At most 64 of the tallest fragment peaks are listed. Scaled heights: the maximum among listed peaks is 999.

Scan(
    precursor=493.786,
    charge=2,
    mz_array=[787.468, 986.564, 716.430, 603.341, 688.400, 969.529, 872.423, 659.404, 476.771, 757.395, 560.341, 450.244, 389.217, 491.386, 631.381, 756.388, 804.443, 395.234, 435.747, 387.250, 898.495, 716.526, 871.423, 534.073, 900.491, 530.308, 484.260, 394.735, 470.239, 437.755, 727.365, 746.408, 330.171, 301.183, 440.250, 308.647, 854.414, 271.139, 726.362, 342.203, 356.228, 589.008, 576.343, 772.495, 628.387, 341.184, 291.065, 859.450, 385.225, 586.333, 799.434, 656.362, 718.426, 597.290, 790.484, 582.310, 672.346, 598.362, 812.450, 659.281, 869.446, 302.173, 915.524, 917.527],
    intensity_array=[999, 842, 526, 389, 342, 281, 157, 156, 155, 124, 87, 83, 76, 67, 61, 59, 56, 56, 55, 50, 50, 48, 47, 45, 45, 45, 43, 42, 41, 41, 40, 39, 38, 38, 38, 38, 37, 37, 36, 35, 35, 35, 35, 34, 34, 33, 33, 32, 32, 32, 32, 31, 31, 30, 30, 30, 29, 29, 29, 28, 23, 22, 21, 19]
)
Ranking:
  AQALK[hydroxyisobutyryl]VDR (0.90)
Elemental formula: C42H75N13O14; Calculated mass: 985.5556 Da; Matched intensity: 50%; Cleavages seen: 6 of 7; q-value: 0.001; Organism: Mus musculus; Measured neutral mass: 985.557 Da; Order not shown by the fragments: V6-D7
Ion assignments:
* 389.217 = y3
* 603.341 = y4
* 302.173 = y4^2
* 716.430 = y5
* 787.468 = y6
* 915.524 = y7
* 271.139 = b3
* 598.362 = b5
* 812.450 = b7
* 385.225 = y6-H2O^2
* 898.495 = y7-NH3
* 986.564 = p

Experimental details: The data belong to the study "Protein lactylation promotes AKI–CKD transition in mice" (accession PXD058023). organism=Mus musculus. Kidney tissue ground in liquid nitrogen and lysed in 8 M urea with deacetylase inhibitors (NAM, TSA). Proteins reduced with DTT, alkylated with iodoacetamide and digested with trypsin. Lactyl-lysine peptides enriched, analysed by LC-MS/MS on a timsTOF Pro. Recorded for this sample: material: kidney. enzyme=trypsin. What were the spectra measured on? timsTOF Pro. Fragment peaks have been charge-reduced to 1+ wherever their charge could be determined.